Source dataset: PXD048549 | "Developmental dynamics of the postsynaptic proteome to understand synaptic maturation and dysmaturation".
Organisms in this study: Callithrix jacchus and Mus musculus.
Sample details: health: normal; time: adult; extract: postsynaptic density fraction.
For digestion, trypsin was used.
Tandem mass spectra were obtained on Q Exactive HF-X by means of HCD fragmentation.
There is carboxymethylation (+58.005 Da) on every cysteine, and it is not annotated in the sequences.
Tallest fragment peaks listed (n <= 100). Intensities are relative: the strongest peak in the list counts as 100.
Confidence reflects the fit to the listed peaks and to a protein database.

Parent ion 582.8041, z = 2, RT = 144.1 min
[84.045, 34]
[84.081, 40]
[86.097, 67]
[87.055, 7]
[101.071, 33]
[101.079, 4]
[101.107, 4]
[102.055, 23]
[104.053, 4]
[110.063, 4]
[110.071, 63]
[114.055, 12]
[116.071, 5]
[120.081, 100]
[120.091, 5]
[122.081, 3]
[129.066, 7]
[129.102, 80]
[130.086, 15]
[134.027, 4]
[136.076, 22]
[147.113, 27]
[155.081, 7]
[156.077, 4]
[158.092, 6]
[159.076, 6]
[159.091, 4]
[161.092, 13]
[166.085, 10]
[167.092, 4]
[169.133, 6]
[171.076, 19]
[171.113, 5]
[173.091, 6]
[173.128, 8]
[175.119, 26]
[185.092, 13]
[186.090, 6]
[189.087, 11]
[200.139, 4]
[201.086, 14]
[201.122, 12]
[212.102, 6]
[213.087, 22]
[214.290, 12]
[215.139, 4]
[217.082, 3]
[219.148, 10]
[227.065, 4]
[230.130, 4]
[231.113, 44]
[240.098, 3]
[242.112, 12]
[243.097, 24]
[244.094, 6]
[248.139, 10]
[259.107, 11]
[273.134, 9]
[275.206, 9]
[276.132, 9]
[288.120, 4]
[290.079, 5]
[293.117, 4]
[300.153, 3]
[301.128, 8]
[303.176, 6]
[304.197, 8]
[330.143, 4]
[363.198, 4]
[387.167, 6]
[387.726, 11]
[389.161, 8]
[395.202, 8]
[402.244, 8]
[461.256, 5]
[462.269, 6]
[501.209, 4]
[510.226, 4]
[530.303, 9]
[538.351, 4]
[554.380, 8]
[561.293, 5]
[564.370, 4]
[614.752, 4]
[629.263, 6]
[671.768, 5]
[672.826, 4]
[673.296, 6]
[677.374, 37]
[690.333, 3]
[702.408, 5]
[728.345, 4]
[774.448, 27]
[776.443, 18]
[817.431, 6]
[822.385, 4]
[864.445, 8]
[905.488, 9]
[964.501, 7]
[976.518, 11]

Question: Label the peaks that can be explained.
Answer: y1 +R at 175.12; y2 +Q at 303.18; y3 +V at 402.24; y4 +Q at 530.30; y5 +F at 677.37; y6 +V at 776.44; y7 +E at 905.49; y8 +A at 976.52; b2 +TS at 189.09; b4 +AE at 389.16; y1-NH3 at 158.09; b2-H2O at 171.08; b3-H2O at 242.11; a2 at 161.09; int(SAE) at 288.12; int(AEV) at 300.15; immonium E-H2O at 84.05; immonium Q at 101.07; immonium E at 102.06; immonium F at 120.08

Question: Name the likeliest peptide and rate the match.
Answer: TSAEVFQVQR
Match confidence: firm
Could also be: none in contention